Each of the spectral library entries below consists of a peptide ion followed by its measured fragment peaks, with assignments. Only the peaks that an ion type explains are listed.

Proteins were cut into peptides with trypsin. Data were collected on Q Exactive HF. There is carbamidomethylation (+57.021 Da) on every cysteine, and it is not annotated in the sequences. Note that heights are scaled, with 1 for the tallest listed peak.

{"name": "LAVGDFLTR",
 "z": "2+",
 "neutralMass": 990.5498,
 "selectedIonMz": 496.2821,
 "mass": [143.117, 157.133, 171.112, 175.119, 185.128, 276.166, 389.251, 536.318, 651.345, 708.366, 807.434, 878.472],
 "ab": [0.062, 0.463, 0.060, 0.195, 0.621, 0.015, 0.017, 0.422, 0.155, 1.000, 0.909, 0.340],
 "assignment": ["internal AV-28", "a2", "internal AV", "y1", "b2", "y2", "y3", "y4", "y5", "y6", "y7", "y8"]}
Estimated probability: 99%

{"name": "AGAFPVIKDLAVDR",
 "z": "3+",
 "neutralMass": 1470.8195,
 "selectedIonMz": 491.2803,
 "mass": [169.133, 175.118, 185.165, 197.128, 200.102, 213.159, 460.250, 465.273, 563.334, 573.334, 636.868, 688.360, 700.898, 816.455, 929.540, 1125.656],
 "ab": [0.303, 0.488, 0.129, 0.524, 0.271, 0.068, 0.207, 0.071, 1.000, 0.238, 0.093, 0.400, 0.149, 0.464, 0.396, 0.082],
 "assignment": ["internal PV-28", "y1", "internal VI-28", "internal PV", "b3", "internal VI", "y4", "y8^2", "y10^2", "y5", "y11^2", "y6", "y13^2", "y7", "y8", "y10"]}
Estimated probability: 99%